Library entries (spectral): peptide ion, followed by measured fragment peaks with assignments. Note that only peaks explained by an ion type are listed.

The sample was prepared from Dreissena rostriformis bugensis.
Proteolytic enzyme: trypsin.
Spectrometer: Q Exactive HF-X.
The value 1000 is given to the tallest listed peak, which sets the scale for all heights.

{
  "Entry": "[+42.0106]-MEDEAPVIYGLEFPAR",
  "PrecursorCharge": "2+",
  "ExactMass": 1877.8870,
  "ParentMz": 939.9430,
  "mass": [102.05, 104.05, 120.08, 136.08, 146.06, 169.13, 174.06, 175.12, 197.13, 227.07, 245.08, 303.10, 310.21, 316.11, 343.21, 356.11, 374.12, 418.13, 490.28, 547.17, 618.20, 619.32, 658.35, 789.42, 952.48, 1065.57, 1164.65, 1261.69, 1332.72],
  "abundance": [66, 92, 152, 146, 73, 151, 220, 158, 219, 158, 591, 142, 100, 106, 185, 208, 294, 415, 260, 275, 138, 120, 65, 341, 477, 248, 65, 1000, 158],
  "label": ["Imm-E", "Imm-M", "Imm-F", "Imm-Y", "a(1)", "int(PV-CO)", "b(1)", "y(1)", "int(PV)", "int(ED-H2O)", "int(ED)", "b(2)", "int(PVI)", "int(DEA)", "y(3)", "int(EDE-H2O)", "int(EDE)", "b(3)", "y(4)", "b(4)", "b(5)", "y(5)", "y(12)-NH3 2+", "y(7)", "y(8)", "y(9)", "y(10)", "y(11)", "y(12)"]
}
Conf.: 90%

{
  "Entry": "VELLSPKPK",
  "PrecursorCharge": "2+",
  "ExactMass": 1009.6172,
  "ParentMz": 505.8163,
  "mass": [102.06, 129.10, 130.09, 147.11, 201.12, 226.16, 229.12, 244.17, 313.19, 342.20, 469.31, 556.35, 669.43, 782.51, 911.57],
  "abundance": [155, 820, 211, 327, 838, 550, 1000, 412, 207, 207, 344, 457, 371, 536, 137],
  "label": ["Imm-E", "y(1)-H2O", "y(1)-NH3", "y(1)", "a(2)", "y(2)-H2O", "b(2)", "y(2)", "int(SPK)", "b(3)", "y(4)", "y(5)", "y(6)", "y(7)", "y(8)"]
}
Conf.: 99%

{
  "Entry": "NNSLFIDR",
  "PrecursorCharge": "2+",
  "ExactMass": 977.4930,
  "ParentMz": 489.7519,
  "mass": [120.08, 158.09, 173.13, 175.12, 201.12, 212.07, 229.09, 233.16, 261.16, 273.12, 290.15, 298.11, 299.10, 316.13, 348.19, 403.23, 550.30, 646.35, 663.38, 750.41, 864.45],
  "abundance": [501, 80, 107, 771, 134, 342, 363, 108, 87, 127, 200, 170, 118, 101, 63, 370, 1000, 150, 434, 532, 75],
  "label": ["Imm-F", "y(1)-NH3", "int(SL-CO)", "y(1)", "int(SL)", "b(2)-NH3", "b(2)", "int(LF-CO)", "int(LF)", "y(2)-NH3", "y(2)", "b(3)-H2O", "b(3)-NH3", "b(3)", "int(SLF)", "y(3)", "y(4)", "y(5)-NH3", "y(5)", "y(6)", "y(7)"]
}
Conf.: 99%